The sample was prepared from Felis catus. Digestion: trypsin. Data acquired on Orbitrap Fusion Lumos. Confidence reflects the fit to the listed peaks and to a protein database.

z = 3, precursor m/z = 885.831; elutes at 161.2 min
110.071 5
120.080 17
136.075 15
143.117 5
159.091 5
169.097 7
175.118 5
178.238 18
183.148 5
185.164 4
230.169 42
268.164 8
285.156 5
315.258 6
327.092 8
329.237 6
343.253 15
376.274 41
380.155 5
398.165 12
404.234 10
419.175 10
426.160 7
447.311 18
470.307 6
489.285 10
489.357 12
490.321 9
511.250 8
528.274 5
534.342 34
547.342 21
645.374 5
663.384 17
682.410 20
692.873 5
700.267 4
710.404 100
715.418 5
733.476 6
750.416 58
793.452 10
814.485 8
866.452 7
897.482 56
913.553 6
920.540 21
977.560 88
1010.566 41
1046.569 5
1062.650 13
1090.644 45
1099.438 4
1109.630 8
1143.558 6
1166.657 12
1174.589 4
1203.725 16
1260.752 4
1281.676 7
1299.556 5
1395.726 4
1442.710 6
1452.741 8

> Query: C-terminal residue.
K, that is, lysine.

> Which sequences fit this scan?
  [TMT6plex]-IFGYPIGIIGNN[Deamidated]GVLFSESAK[TMT6plex], probability 95%

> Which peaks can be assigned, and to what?
376.274 y1
447.311 y2
534.342 y3
663.384 y4
750.416 y5
897.482 y6
1010.566 y7
1109.630 y8
1166.657 y9
1281.676 y10
1395.726 y11
1452.741 y12
343.253 b1
490.321 b2
547.342 b3
710.404 b4
920.540 b6
977.560 b7
1090.644 b8
1203.725 b9
1260.752 b10
645.374 y4-18
315.258 a1
682.410 a4
1062.650 a8
268.164 PIG internal
285.156 IGN internal
120.080 imm F
136.075 imm Y
230.169 intact tag

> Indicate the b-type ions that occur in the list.
b1, b2, b3, b4, b6, b7, b8, b9 and b10.

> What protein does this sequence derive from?
methylcrotonoyl-CoA carboxylase (MCCC2, A0ABI8ABF5), residues 404 to 424.